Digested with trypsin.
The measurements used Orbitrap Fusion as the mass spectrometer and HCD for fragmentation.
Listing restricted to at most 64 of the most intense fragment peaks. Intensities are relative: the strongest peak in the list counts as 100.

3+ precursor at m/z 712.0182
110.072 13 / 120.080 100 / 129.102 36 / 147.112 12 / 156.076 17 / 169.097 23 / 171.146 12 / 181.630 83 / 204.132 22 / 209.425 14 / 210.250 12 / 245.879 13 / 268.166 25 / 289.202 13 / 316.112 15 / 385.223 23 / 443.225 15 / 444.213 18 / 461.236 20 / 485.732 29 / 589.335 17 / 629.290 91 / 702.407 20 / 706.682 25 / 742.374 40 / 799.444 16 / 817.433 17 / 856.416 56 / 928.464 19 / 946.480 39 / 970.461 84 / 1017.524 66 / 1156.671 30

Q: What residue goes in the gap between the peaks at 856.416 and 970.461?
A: Gap 114.045: asparagine (N), residue mass 114.043.

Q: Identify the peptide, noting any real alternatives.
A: RLDEDLNNFAEDLKQEGK
Confidence: almost certain, 99%
Other candidates: none close

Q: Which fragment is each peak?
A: [(120.080, "imm F"), (629.290, "b5"), (970.461, "b8"), (1017.524, "y9"), (856.416, "b7"), (742.374, "b6"), (946.480, "y8"), (129.102, "y1-H2O"), (485.732, "b8++"), (385.223, "b3"), (204.132, "y2"), (702.407, "y6"), (461.236, "y4"), (928.464, "y8-H2O"), (444.213, "y4-NH3"), (589.335, "y5"), (817.433, "y7"), (799.444, "y7-H2O"), (443.225, "y4-H2O"), (316.112, "internal AED"), (147.112, "y1")]

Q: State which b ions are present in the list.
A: b3, b5, b6, b7 and b8.

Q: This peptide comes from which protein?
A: PHD finger protein ING2 (ING2, B3H615), residues 117 to 134; it is shared, with other genes numbering 1.

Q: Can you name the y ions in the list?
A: y1, y2, y4, y5, y6, y7, y8 and y9.